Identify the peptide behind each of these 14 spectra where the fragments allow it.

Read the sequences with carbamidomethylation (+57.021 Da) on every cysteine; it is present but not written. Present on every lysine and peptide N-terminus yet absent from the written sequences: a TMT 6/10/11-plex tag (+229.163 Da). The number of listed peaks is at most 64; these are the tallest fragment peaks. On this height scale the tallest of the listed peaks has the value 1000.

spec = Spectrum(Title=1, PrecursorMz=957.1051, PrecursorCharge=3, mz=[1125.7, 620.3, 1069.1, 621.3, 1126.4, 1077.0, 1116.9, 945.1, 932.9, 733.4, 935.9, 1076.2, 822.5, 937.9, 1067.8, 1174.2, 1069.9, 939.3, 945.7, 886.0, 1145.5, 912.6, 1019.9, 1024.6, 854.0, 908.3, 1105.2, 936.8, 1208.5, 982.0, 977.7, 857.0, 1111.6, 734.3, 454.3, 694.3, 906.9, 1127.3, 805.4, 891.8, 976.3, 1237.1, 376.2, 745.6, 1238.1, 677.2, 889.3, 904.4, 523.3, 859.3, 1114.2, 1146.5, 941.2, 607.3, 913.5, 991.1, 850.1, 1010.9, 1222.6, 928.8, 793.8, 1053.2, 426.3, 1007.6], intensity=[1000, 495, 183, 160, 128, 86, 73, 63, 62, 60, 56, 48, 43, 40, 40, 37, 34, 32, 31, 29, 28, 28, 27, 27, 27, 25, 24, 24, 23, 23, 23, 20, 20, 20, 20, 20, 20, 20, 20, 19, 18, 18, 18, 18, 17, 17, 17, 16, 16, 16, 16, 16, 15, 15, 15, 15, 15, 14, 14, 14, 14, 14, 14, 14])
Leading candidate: unknown

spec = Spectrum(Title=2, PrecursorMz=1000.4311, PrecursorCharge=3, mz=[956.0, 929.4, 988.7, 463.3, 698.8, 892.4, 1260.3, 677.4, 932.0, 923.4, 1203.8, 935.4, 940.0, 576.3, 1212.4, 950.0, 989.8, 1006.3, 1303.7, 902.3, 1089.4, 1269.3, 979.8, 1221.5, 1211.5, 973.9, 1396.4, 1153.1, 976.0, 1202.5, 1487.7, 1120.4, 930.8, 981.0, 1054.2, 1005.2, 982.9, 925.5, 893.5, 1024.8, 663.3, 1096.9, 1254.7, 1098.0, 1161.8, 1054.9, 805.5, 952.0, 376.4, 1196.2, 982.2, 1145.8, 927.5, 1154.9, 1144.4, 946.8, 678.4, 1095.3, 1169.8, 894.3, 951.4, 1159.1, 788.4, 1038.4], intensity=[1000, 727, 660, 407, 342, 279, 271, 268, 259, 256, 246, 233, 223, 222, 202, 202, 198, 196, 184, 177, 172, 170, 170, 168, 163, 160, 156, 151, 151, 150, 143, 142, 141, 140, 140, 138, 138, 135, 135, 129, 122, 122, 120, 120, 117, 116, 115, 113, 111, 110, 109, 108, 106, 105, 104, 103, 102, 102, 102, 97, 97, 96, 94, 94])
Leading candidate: DSHS(+79.97)SEEDEASS(+79.97)QTDLSQTISK
Confidence in the match: speculative, 15%
Lower-ranked matches: DS(+79.97)HSSEEDEASS(+79.97)QTDLSQTISK (speculative, 15%); DSHS(+79.97)SEEDEAS(+79.97)SQTDLSQTISK (speculative, 15%); DSHSS(+79.97)EEDEASS(+79.97)QTDLSQTISK (speculative, 10%)
Localization is not certain.
Ion assignments, assuming the first: y2+ 463.3, y3+ 576.3, b9++ 663.3, y4+ 677.4, y4+ 13C 678.4, b10++ 698.8, y5+ 805.5, y6+ 892.4, y6+ 13C 893.5, y14++ 902.3, b15-H2O++ 988.7, b16-H3PO4++ 1005.2, b16++ 1054.2, y8+ 1120.4, b18++ 1161.8, b19++ 1212.4, y9+ 1221.5, b10+ 1396.4

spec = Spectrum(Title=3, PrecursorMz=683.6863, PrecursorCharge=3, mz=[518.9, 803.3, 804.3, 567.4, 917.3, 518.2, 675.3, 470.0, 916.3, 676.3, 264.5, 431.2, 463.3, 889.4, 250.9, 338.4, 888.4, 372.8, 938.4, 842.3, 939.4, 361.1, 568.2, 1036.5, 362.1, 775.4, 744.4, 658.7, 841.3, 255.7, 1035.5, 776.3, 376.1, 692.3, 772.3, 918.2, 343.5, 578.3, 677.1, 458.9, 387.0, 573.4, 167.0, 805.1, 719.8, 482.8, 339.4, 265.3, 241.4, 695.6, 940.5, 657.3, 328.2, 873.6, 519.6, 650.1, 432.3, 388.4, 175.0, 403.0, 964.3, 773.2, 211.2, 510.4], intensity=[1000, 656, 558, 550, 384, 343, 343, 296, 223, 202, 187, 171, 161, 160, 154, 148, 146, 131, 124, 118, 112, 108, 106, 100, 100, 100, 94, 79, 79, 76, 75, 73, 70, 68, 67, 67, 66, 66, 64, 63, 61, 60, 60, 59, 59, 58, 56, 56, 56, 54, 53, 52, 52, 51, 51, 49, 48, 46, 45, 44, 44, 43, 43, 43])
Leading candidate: NSPFQIPPPS(+79.97)PDSK
Confidence in the match: firm, 99%
Lower-ranked matches: none
Cleavages seen: 9 of 13
Ion assignments: y5-H3PO4++ 372.8, y1+ 376.1, b2+ 431.2, b2+ 13C 432.3, y2+ 463.3, y7-H3PO4++ or y6++ 470.0, y7++ 518.9, y8++ 567.4, y3+ 578.3, y4+ or b4+ 675.3, y5-H3PO4+ 744.4, a5+ 775.4, b5+ 803.3, y6-H3PO4+ 841.3, y5+ 842.3, a6+ 888.4, b6+ 916.3, y7-H3PO4+ 938.4, y6+ 939.4, y6+ 13C 940.5, y8-H3PO4+ 1035.5, y7+ 1036.5

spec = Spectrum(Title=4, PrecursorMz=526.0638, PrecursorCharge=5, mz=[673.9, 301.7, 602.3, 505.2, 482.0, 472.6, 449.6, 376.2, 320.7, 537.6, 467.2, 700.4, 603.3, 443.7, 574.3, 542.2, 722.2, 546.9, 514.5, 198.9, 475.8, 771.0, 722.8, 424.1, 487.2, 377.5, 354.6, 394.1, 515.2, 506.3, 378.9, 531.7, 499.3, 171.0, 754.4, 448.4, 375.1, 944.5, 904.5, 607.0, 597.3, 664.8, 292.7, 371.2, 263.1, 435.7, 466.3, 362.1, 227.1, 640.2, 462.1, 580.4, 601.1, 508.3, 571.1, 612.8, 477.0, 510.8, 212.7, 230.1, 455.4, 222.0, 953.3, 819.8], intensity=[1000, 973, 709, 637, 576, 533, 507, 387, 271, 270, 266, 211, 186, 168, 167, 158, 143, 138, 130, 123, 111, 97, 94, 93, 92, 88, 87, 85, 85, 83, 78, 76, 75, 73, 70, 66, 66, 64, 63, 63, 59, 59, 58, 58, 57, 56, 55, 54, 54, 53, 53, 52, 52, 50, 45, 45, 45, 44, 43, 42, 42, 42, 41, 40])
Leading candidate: GHTDTEGRPPS(+79.97)PPPTSTPEK
Confidence in the match: firm, 98%
Lower-ranked matches: none
Cleavages seen: 10 of 19
Ion assignments: b2++ 212.7, b3++ 263.1, y3++ 301.7, b4++ 320.7, b5++ 371.2, y1+ 376.2, b2+ 424.1, b6++ 435.7, b11-H3PO4+++ 449.6, y2-H2O+ 487.2, y2+ 505.2, y2+ 13C 506.3, b13-H3PO4+++ or b12+++ 514.5, b8++ 542.2, b13+++ or b14-H3PO4+++ 546.9, y3+ 602.3, y3+ 13C 603.3, b4+ 640.2, b11-H3PO4++ 673.9, b12-H3PO4++ 722.2, b11++ 722.8, b13-H3PO4++ 771.0

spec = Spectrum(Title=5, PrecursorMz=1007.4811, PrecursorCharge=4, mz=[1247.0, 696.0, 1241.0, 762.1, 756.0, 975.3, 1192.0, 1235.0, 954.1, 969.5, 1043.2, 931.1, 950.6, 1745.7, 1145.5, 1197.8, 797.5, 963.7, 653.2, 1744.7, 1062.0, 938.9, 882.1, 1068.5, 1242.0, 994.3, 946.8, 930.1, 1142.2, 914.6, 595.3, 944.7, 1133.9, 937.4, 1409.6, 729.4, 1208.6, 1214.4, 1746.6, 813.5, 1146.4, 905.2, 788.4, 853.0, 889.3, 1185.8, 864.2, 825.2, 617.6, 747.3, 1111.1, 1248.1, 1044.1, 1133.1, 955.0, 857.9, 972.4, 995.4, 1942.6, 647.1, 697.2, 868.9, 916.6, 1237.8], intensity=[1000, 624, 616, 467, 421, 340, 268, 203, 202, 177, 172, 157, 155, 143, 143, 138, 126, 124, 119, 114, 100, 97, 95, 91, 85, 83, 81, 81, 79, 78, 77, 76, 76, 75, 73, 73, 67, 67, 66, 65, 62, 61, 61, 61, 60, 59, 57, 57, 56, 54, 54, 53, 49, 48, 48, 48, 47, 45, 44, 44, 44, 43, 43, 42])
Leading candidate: unidentified

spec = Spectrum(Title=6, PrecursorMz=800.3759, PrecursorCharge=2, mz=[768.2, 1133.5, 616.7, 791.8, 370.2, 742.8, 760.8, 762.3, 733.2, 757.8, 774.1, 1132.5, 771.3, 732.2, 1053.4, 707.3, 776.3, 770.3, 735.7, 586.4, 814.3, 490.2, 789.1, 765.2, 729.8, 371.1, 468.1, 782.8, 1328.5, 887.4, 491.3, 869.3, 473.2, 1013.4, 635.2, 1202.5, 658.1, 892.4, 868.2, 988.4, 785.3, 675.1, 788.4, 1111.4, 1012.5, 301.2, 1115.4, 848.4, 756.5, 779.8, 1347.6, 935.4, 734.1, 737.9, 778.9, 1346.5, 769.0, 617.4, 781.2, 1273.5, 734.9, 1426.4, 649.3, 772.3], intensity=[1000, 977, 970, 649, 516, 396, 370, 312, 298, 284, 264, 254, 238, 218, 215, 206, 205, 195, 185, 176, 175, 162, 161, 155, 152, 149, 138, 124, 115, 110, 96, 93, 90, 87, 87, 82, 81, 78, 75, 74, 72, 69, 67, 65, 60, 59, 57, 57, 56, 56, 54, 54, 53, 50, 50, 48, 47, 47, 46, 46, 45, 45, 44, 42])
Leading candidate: unknown

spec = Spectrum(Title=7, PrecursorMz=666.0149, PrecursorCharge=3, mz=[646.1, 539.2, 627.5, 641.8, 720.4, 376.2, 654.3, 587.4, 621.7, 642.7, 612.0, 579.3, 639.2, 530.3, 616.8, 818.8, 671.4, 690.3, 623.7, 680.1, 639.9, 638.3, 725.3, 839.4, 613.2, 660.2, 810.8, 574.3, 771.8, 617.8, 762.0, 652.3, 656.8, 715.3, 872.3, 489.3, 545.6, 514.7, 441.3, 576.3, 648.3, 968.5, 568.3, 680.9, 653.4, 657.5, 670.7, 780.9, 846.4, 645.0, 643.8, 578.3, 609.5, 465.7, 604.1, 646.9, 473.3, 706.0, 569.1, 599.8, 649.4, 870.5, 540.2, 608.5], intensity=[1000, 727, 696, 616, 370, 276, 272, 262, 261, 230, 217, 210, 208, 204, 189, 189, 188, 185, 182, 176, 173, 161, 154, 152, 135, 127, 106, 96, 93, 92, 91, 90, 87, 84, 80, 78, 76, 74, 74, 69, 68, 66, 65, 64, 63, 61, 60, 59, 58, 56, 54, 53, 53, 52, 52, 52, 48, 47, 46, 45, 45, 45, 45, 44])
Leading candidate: RLSS(+79.97)QFENSVYK
Confidence in the match: tentative, 50%
Lower-ranked matches: RLS(+79.97)SQFENSVYK (tentative, 45%)
Localization is not certain.
Ion assignments, assuming the first: y1+ 376.2, b6-H3PO4++ 465.7, b6++ 514.7, b7-H3PO4++ 530.3, y2+ 539.2, y2+ 13C 540.2, b3-H2O+ 568.3, b7++ 579.3, b8-H3PO4++ 587.4, b8-H2O++ 627.5, y3+ 638.3, y9-H3PO4++ 656.8, precursor-H2O+++ 660.2, b9++ or b10-H3PO4++ 680.1, y9++ 706.0, b10-H2O++ 720.4, y4+ or a4+ 725.3, b11-H3PO4++ 762.0, b11++ 810.8, y5+ 839.4, y6+ 968.5

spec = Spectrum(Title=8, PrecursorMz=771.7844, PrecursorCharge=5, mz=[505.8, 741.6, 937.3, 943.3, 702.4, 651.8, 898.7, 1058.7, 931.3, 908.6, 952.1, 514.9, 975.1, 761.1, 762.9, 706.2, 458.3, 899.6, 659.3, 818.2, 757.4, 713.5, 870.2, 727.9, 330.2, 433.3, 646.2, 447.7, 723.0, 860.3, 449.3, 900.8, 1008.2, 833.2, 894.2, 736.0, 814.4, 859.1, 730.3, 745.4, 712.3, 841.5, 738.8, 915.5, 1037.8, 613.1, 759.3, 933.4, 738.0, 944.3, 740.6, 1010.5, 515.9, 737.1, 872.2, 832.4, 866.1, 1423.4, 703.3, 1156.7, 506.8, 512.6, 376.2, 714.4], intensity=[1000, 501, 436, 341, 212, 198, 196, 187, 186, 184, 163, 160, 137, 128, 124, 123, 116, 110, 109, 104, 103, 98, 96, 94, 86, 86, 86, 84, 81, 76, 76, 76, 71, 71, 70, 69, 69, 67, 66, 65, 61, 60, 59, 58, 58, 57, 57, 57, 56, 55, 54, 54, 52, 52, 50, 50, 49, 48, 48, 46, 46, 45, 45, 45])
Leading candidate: TVTDVSTIDGNAAELVSGRPVSDTTEPSS(+79.97)PEGK
Confidence in the match: good, 85%
Lower-ranked matches: TVTDVSTIDGNAAELVSGRPVSDTTEPS(+79.97)SPEGK (speculative, 10%)
Localization is not certain.
Cleavages seen: 14 of 32
Ion assignments, assuming the first: y4++ 330.2, y1+ 376.2, y2+ 433.3, y7++ 505.8, b4+ 646.2, y16+++ 651.8, y4+ 659.3, b12++ 702.4, b5+ 745.4, b6-H2O+ 814.4, y21+++ 818.2, b6+ 832.4, b16++ 908.6, b7-H2O+ 915.5, b7+ 933.4, y25+++ 937.3, b17-H2O++ 943.3, b17++ 952.1, y26+++ 975.1, y7+ 1010.5, b19++ 1058.7, b21++ 1156.7, b26++ 1423.4

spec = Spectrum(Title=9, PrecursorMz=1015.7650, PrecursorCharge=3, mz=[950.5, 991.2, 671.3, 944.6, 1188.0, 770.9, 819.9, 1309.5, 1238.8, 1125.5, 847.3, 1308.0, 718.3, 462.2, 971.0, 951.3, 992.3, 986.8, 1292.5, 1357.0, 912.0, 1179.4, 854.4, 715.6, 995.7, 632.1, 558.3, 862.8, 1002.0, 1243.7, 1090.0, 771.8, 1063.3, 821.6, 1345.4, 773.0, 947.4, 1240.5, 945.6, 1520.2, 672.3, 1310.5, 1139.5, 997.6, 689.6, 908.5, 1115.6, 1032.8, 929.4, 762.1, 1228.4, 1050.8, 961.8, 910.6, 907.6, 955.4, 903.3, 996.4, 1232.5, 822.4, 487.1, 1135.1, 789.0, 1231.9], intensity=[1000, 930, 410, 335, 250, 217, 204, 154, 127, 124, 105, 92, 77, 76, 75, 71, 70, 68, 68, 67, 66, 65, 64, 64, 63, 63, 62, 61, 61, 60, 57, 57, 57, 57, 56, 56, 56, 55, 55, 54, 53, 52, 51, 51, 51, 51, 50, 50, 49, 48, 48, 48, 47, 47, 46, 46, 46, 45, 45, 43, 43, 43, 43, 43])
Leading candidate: QEAIPDLEDS(+79.97)PPVS(+79.97)DSEEQQESAR
Confidence in the match: fair, 70%
Lower-ranked matches: QEAIPDLEDS(+79.97)PPVSDS(+79.97)EEQQESAR (speculative, 25%)
Localization is not certain.
Ion assignments, assuming the first: y4+ 462.2, b2+ 487.1, b3+ 558.3, b4+ 671.3, b4+ 13C 672.3, y6+ 718.3, y14-H3PO4++ 770.9, y14++ 819.9, y7+ 847.3, y15-H3PO4++ 854.4, y15++ 903.3, b7+ 996.4, b18-H3PO4++ 1115.6, b8+ 1125.5, y20++ 1188.0, b19++ 1228.4, b9+ 1240.5, b20-H3PO4++ 1243.7, b20++ 1292.5, b21-H3PO4++ 1308.0, b10-H3PO4+ 1309.5, b10-H3PO4+ 13C 1310.5, y11+ 1345.4, b21++ 1357.0

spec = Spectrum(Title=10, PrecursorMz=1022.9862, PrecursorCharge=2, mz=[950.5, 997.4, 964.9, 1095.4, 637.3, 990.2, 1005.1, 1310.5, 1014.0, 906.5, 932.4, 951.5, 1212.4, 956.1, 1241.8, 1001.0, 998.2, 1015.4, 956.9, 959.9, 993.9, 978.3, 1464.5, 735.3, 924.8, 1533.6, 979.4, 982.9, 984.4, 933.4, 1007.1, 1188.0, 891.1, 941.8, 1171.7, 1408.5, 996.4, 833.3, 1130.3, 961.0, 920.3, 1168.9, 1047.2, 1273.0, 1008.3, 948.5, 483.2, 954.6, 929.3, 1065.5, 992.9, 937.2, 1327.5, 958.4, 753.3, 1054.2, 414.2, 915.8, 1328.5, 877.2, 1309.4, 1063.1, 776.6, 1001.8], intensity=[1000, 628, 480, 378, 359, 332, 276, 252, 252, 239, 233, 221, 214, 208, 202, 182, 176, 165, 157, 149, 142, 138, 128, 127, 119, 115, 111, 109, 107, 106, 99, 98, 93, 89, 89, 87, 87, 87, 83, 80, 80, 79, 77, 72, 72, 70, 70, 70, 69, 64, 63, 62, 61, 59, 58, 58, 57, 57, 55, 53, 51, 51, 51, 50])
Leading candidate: IAS(+79.97)HDFDPTDSSSK
Confidence in the match: firm, 99%
Lower-ranked matches: none
Cleavages seen: 7 of 13
Ion assignments: b2+ 414.2, b3-H3PO4+ 483.2, y4+ 637.3, b5-H3PO4+ or y5-NH3+ 735.3, b5+ 833.3, y7-H2O+ 932.4, y7+ 950.5, y7+ 13C 951.5, b7-H3PO4+ 997.4, b7-H3PO4+ 13C 998.2, precursor-H2O++ 1014.0, y8+ 1065.5, b7+ 1095.4, y9+ 1212.4, b10-H3PO4+ or y10-NH3+ 1310.5, y10+ 1327.5, y10+ 13C 1328.5, b10+ 1408.5, y11+ 1464.5, y12-H3PO4+ 1533.6

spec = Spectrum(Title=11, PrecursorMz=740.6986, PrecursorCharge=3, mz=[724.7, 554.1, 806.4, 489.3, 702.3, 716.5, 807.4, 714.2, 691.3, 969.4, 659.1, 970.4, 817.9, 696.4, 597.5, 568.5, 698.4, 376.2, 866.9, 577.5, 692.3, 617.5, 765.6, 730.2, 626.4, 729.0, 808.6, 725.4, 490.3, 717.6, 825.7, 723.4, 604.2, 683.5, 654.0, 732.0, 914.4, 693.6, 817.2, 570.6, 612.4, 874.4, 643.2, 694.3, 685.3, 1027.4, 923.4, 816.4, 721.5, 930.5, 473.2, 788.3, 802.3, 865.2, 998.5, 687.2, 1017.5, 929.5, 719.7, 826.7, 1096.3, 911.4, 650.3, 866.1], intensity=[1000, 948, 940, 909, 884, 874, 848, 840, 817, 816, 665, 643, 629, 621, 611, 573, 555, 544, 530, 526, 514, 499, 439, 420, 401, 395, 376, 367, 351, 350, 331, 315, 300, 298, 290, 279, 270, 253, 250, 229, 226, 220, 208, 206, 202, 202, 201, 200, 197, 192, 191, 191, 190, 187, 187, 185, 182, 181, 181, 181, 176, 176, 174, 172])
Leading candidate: SSS(+79.97)TELLSHYDSDIK
Confidence in the match: speculative, 30%
Lower-ranked matches: SS(+79.97)STELLSHYDSDIK (speculative, 25%); S(+79.97)SSTELLSHYDSDIK (speculative, 25%); SSST(+79.97)ELLSHYDSDIK (speculative, 20%)
Localization is not certain.
Ion assignments, assuming the first: y1+ 376.2, b3-H3PO4+ 473.2, y2+ 489.3, y2+ 13C 490.3, y7++ 554.1, b9-H3PO4++ 577.5, y8++ 597.5, y3+ 604.2, b9++ 626.4, y9++ 654.0, y4+ 691.3, b11-H3PO4++ 716.5, y5+ 806.4, b6-H3PO4+ 816.4, y12++ 825.7, b14-H3PO4++ 874.4, b6+ 914.4, b14++ 923.4, b7-H3PO4+ 929.5, y6+ 969.4, y6+ 13C 970.4, b7+ 1027.4

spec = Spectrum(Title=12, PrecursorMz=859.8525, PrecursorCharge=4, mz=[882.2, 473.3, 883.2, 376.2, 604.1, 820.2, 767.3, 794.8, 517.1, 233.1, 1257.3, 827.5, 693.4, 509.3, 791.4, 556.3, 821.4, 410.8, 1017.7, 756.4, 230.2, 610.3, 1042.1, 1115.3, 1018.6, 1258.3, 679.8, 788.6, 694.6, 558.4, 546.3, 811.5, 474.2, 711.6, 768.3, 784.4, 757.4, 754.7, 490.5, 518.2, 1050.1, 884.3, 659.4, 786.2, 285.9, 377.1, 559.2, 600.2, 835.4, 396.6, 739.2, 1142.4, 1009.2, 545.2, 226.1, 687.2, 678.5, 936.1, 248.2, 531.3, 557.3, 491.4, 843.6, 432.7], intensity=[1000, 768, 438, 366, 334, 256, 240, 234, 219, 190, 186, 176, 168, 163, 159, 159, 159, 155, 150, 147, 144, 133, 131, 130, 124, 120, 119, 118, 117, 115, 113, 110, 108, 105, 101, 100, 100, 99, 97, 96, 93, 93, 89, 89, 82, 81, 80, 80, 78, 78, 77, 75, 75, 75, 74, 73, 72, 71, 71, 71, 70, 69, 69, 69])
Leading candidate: unidentified

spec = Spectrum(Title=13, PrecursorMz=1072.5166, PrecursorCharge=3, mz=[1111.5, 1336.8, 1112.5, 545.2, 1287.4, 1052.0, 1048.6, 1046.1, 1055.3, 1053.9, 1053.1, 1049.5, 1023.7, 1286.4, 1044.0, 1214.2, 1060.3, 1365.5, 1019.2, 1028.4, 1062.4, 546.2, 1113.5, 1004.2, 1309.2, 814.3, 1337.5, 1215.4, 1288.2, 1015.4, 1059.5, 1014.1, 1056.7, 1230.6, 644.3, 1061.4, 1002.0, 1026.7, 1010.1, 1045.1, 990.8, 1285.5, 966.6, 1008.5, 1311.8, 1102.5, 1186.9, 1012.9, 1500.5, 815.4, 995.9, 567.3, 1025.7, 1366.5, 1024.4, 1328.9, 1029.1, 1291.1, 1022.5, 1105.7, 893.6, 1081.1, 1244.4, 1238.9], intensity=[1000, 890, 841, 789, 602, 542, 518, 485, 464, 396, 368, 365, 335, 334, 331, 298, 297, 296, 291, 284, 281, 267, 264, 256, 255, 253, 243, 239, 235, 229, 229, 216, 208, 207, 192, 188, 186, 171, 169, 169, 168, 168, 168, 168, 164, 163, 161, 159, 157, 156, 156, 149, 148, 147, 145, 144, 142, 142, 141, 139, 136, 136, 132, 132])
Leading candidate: none found

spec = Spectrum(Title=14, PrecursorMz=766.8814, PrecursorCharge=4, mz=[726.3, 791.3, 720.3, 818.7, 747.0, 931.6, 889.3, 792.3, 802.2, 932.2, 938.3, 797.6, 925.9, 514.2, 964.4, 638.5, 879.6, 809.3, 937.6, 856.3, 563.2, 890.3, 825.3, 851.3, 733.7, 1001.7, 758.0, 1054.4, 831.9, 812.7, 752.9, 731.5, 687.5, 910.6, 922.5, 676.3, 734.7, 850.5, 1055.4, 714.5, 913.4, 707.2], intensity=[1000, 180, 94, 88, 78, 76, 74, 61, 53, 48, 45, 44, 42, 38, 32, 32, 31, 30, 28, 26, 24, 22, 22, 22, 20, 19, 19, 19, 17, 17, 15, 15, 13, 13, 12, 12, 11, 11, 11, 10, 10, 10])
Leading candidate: no confident match

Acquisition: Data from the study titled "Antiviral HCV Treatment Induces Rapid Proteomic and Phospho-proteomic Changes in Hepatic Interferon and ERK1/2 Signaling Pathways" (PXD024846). The biological material was derived from Homo sapiens. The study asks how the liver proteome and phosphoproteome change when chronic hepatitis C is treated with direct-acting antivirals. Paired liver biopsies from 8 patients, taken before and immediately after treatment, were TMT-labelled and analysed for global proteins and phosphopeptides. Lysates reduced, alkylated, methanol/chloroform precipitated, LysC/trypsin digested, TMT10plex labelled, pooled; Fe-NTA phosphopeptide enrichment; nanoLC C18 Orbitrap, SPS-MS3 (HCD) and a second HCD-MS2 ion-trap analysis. Instrument for these spectra: Orbitrap Fusion. Fragment masses are of low resolution, good to about 0.5 m/z.